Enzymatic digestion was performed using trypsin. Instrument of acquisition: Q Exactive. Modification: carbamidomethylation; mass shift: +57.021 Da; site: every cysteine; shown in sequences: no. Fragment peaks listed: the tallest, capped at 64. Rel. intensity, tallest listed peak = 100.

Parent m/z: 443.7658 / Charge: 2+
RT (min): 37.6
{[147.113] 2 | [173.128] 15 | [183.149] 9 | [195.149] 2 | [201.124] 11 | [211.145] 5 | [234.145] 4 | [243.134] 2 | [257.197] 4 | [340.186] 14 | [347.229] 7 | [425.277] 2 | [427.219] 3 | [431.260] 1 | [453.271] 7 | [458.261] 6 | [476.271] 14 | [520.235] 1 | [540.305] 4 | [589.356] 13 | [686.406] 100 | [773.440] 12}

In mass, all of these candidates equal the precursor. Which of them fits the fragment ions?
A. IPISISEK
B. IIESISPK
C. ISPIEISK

ISPIEISK, candidate C. The b and y ions that match come to 4 for A, 2 for B and 9 for C.

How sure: firm
Peak assignments:
mz,ion
686.406,y6
173.128,a2
476.271,y4
340.186,int(PIE)
589.356,y5
773.440,y7
201.124,b2
183.149,int(PI-CO)
453.271,int(PIEI)
347.229,y3
458.261,y4-H2O
211.145,int(PI)
234.145,y2
540.305,b5
427.219,int(SPIE)
147.113,y1
243.134,int(IE)